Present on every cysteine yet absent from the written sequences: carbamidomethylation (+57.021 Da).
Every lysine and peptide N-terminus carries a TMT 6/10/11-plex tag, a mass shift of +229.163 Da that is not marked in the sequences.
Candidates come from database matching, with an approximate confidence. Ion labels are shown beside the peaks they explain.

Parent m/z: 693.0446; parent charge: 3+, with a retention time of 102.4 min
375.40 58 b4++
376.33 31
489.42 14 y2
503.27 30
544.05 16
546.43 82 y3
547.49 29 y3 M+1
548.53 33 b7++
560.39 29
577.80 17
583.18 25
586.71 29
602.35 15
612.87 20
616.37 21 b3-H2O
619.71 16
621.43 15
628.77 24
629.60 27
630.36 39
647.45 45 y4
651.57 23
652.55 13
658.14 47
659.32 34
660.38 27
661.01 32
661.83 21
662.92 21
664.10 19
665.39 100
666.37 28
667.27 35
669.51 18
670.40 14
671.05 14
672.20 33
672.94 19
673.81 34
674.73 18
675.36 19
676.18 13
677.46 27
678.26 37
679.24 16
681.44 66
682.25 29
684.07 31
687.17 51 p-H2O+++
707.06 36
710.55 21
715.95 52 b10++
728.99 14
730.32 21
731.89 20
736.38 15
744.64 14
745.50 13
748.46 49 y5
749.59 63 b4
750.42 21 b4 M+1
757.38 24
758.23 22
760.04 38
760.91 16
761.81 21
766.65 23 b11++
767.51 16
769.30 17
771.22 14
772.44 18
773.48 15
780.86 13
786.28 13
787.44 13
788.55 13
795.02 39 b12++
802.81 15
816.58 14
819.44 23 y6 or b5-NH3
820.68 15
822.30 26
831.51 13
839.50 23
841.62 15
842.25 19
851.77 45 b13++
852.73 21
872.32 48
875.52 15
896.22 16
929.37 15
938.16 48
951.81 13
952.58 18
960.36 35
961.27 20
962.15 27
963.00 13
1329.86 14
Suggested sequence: FRTDSVCYATTGLK 99%
Molecular formula: C86[13C]8H151N21[15N]2O27S | Calculated monoisotopic mass: 2076.1080 Da | Cleavages seen: 7 of 13 | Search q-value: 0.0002 | Protein: Tyrosine-protein phosphatase non-receptor type 14 (PTPN14, Q15678) | Species: Homo sapiens | Measured neutral mass: 2076.112 Da

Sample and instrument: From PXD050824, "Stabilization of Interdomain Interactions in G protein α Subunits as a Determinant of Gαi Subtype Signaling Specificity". In terms of species, the sample is from Homo sapiens. Proximity-labeling proteomics compared the interaction partners of the closely related G protein subunits Gαi1 and Gαi2 to explain why Gαi1 engages targets such as PDZ-RhoGEF more strongly. Labeled proteins were digested on bead, multiplexed with TMT 11-plex and fractionated, so each run mixes all conditions. Proteins were subjected to digestion with trypsin. Spectra were recorded on Orbitrap Fusion using CID fragmentation. Expect fragment mass errors of up to 0.5 m/z.